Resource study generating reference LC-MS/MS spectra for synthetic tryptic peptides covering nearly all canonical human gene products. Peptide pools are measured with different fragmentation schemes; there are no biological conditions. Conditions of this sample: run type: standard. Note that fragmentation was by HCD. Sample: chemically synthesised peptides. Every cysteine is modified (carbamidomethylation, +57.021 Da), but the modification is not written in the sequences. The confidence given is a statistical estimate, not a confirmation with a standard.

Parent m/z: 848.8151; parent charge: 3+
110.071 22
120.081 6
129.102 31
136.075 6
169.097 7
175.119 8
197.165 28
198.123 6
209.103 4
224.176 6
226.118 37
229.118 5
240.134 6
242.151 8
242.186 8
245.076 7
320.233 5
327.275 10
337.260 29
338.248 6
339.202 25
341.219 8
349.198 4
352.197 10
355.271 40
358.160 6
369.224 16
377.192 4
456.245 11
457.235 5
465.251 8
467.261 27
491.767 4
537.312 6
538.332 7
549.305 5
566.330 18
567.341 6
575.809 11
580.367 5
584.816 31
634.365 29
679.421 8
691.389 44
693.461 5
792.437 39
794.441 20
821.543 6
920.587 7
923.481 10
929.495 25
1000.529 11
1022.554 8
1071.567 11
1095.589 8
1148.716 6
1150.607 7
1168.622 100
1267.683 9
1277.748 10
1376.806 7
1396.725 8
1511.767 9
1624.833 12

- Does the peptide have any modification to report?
  Negative.

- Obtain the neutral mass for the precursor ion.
  It comes to 2543.423 Da, via (m/z − 1.00728) × 3.

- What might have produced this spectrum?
  KLIPQLQVLDEVPAAHTGPPAPPR (prob. 99%)

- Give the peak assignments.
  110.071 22 imm H
120.081 6 n/a
129.102 31 n/a
136.075 6 n/a
169.097 7 PA internal
175.119 8 y1
197.165 28 n/a
198.123 6 PQ-CO internal
209.103 4 AH internal
224.176 6 b2-H2O
226.118 37 PQ internal
229.118 5 LD internal
240.134 6 PAA internal
242.151 8 QL internal
242.186 8 b2
245.076 7 DE internal
320.233 5 n/a
327.275 10 a3
337.260 29 b3-H2O
338.248 6 b3-NH3
339.202 25 IPQ internal
341.219 8 LQV internal
349.198 4 n/a
352.197 10 y3-NH3
355.271 40 b3
358.160 6 LDE internal
369.224 16 y3
377.192 4 PAAH internal
456.245 11 y9-H2O²⁺
457.235 5 n/a
465.251 8 y9²⁺
467.261 27 PQLQ internal
491.767 4 y10-H2O²⁺
537.312 6 y5
538.332 7 n/a
549.305 5 n/a
566.330 18 PQLQV internal
567.341 6 n/a
575.809 11 y12-H2O²⁺
580.367 5 n/a
584.816 31 y12²⁺
634.365 29 y6
679.421 8 n/a
691.389 44 y7
693.461 5 b6
792.437 39 y8
794.441 20 n/a
821.543 6 n/a
920.587 7 b8
923.481 10 n/a
929.495 25 y9
1000.529 11 y10
1022.554 8 n/a
1071.567 11 y11
1095.589 8 y21²⁺
1148.716 6 b10
1150.607 7 y12-H2O
1168.622 100 y12
1267.683 9 y13
1277.748 10 b11
1376.806 7 b12
1396.725 8 y14
1511.767 9 y15
1624.833 12 y16

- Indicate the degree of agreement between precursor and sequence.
  Calculated m/z 848.8147 implies an error of +0.4 ppm.